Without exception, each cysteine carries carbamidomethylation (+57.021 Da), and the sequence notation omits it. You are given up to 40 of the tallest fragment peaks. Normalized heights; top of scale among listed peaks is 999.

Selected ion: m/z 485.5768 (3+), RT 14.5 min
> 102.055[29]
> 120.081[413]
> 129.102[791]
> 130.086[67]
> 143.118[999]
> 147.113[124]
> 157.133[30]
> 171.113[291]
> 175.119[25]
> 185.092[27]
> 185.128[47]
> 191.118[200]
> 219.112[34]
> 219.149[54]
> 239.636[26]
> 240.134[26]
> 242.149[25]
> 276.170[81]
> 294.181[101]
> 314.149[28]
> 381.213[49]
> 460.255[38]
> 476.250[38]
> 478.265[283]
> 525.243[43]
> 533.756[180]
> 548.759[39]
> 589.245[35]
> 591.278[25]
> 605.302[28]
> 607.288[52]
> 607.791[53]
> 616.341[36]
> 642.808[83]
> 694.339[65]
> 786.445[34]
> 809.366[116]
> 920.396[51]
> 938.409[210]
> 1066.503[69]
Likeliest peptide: AVAFKEDSEPSFK (99%)
PTMs: none
Chemical formula: C66H99N15O22
Theoretical neutral mass: 1453.7089 Da
Explained intensity: 92%
Backbone bonds with an ion: 10 of 12
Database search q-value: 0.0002
Species: Coprothermobacter proteolyticus
Neutral mass: 1453.709 Da
Residues the ladder does not order: A1-V2, S8-E9
Fragment ions:
> 102.055[29] [E immonium]
> 120.081[413] [F immonium]
> 129.102[791] [y1-H2O]
> 130.086[67] [y1-NH3]
> 143.118[999] [a2]
> 147.113[124] [y1]
> 157.133[30] [none]
> 171.113[291] [b2]
> 175.119[25] [none]
> 185.092[27] [PS internal]
> 185.128[47] [none]
> 191.118[200] [AF-CO internal]
> 219.112[34] [AF internal]
> 219.149[54] [none]
> 239.636[26] [y4²⁺]
> 240.134[26] [none]
> 242.149[25] [b3]
> 276.170[81] [y2-H2O]
> 294.181[101] [y2]
> 314.149[28] [none]
> 381.213[49] [y3]
> 460.255[38] [y4-H2O]
> 476.250[38] [AFKE internal]
> 478.265[283] [y4]
> 525.243[43] [y9-NH3²⁺]
> 533.756[180] [y9²⁺]
> 548.759[39] [none]
> 589.245[35] [none]
> 591.278[25] [none]
> 605.302[28] [none]
> 607.288[52] [y10²⁺]
> 607.791[53] [y10²⁺ iso1]
> 616.341[36] [none]
> 642.808[83] [y11²⁺]
> 694.339[65] [y6]
> 786.445[34] [none]
> 809.366[116] [y7]
> 920.396[51] [y8-H2O]
> 938.409[210] [y8]
> 1066.503[69] [y9]

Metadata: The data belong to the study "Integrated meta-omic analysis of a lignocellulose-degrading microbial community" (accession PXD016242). Sample conditions: organism: SEM1b microbial consortium (Ruminiclostridium thermocellum, Coprothermobacter proteolyticus, Methanothermobacter thermautotrophicus and others); material: cells from culture; medium: spruce cellulose medium; time: 13 h. Digestion protease: trypsin. Which instrument and fragmentation? Q Exactive and HCD.